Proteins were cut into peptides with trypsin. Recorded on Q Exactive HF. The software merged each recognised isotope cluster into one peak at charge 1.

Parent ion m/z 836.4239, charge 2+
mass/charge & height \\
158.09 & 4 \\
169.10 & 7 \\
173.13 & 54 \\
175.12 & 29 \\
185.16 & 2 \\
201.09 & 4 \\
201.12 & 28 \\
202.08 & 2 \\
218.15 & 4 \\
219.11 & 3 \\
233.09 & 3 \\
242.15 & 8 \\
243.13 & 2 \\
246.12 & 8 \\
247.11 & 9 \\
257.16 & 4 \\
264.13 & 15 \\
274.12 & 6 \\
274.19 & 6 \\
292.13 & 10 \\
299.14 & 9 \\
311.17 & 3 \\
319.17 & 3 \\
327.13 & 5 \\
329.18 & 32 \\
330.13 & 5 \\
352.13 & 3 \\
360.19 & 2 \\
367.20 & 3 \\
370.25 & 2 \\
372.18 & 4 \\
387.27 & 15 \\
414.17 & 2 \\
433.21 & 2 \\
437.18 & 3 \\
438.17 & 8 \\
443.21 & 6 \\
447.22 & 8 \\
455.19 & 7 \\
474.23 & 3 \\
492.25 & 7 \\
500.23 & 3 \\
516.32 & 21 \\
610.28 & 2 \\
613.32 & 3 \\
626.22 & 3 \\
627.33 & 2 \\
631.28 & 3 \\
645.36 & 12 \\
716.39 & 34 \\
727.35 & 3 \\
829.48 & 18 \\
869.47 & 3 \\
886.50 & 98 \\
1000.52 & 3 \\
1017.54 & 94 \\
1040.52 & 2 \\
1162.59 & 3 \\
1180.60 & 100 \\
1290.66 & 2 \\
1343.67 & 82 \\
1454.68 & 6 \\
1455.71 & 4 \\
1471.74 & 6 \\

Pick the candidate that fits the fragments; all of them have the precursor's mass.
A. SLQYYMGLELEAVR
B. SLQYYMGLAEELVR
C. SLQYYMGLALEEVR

Answer: B, SLQYYMGLAEELVR.

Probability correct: 99%
Peaks accounted for:
158.09	y1-NH3
173.13	a2
175.12	y1
201.09	int. AE
201.12	b2
242.15	int. LQ
243.13	int. EL
257.16	y2-NH3
264.13	int. QY-CO
274.19	y2
292.13	int. QY
299.14	int. YY-CO
311.17	b3-H2O
327.13	int. YY
329.18	b3
330.13	int. AEE
352.13	int. YMG
370.25	y3-NH3
372.18	int. EEL
387.27	y3
443.21	int. LAEE
455.19	int. QYY
474.23	b4-H2O
492.25	b4
516.32	y4
645.36	y5
716.39	y6
829.48	y7
869.47	y8-NH3
886.50	y8
1000.52	y9-NH3
1017.54	y9
1162.59	y10-H2O
1180.60	y10
1343.67	y11
1471.74	y12